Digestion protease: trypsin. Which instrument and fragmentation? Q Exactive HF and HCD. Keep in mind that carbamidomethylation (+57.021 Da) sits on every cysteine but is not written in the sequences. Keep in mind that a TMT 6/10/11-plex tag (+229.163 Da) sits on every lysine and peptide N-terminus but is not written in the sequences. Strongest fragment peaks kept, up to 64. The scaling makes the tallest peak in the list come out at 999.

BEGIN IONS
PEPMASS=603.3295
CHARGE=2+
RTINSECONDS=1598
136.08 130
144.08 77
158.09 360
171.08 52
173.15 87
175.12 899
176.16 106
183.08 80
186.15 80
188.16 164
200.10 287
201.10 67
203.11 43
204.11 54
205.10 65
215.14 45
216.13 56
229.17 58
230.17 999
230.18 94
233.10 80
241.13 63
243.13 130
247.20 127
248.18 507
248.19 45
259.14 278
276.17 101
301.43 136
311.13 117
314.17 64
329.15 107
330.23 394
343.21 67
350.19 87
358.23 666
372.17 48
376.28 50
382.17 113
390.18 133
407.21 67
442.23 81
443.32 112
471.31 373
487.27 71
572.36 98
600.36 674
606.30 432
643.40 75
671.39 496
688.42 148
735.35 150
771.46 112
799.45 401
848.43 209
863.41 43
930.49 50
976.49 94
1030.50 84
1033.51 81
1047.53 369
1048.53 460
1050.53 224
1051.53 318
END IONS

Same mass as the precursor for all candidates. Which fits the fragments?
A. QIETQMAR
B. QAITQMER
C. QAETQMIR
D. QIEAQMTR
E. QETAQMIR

(D)
Matched b and y fragment ions: 7 for A, 5 for B, 3 for C, 12 for D and 4 for E.

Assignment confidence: confident, 99%
Annotated peaks: 158.09 -> y1-NH3, 175.12 -> y1, 200.10 -> internal AQ, 205.10 -> internal MT-CO, 215.14 -> internal IE-CO, 230.17 -> whole tag, 233.10 -> internal MT, 243.13 -> internal IE, 259.14 -> y2-NH3, 276.17 -> y2, 311.13 -> internal EAQ-H2O, 314.17 -> internal IEA, 329.15 -> internal EAQ, 330.23 -> a1, 358.23 -> b1, 390.18 -> y3-NH3, 407.21 -> y3, 442.23 -> internal IEAQ, 443.32 -> a2, 471.31 -> b2, 572.36 -> a3, 600.36 -> b3, 606.30 -> y5, 643.40 -> a4, 671.39 -> b4, 735.35 -> y6, 771.46 -> a5, 799.45 -> b5, 848.43 -> y7, 930.49 -> b6